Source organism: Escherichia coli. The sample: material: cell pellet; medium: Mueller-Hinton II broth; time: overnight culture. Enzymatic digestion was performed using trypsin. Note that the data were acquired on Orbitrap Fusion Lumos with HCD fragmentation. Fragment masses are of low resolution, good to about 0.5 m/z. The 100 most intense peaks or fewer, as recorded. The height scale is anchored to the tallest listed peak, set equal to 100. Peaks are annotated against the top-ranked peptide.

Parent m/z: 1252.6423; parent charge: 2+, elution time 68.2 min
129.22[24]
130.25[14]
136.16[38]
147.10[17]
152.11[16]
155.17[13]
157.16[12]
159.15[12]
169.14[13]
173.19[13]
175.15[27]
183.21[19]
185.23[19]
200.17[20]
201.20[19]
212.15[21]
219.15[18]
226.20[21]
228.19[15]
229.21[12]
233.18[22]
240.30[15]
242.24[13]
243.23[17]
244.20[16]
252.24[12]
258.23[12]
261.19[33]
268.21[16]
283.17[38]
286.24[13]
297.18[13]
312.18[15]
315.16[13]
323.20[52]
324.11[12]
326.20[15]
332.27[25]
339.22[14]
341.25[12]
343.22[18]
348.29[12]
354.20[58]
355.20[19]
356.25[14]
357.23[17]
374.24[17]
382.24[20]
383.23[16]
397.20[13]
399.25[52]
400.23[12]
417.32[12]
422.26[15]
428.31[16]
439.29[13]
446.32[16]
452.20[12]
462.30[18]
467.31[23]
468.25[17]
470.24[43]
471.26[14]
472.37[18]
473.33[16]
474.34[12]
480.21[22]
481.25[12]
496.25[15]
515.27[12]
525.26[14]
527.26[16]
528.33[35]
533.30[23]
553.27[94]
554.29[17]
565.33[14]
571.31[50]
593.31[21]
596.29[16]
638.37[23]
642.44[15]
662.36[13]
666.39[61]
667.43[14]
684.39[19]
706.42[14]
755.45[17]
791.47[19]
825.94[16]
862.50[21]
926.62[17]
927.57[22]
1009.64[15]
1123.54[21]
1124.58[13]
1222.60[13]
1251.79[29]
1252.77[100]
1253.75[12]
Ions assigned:
| m/z | ion |
|---|---|
| 147.10 | y1 |
| 528.33 | y5 |
| 642.44 | y6 |
| 268.21 | b3 |
| 399.25 | b4 |
| 470.24 | b5 |
| 571.31 | b6 |
| 684.39 | b7 |
| 755.45 | b8 |
| 129.22 | y1-H2O |
| 228.19 | y2-H2O |
| 382.24 | b4-NH3 |
| 452.20 | b5-H2O |
| 553.27 | b6-H2O |
| 666.39 | b7-H2O |
| 183.21 | a2 |
| 240.30 | a3 |
| 400.23 | b4 isotope |
| 471.26 | b5 isotope |
Possible sequences:
  [Gln->pyro-Glu]-QVGMATLAVPIHNAEEAFNPNAVK, probability 90%
Modifications: cyclisation to pyroglutamate on the N-terminus; Molecular formula: C111H174N30O34S; Calculated mass: 2503.2529 Da; Precursor error: +6.8 ppm; Matched intensity: 26%; Bond coverage: 9 of 23; Protein's organism: Escherichia coli; Precursor neutral mass: 2503.270 Da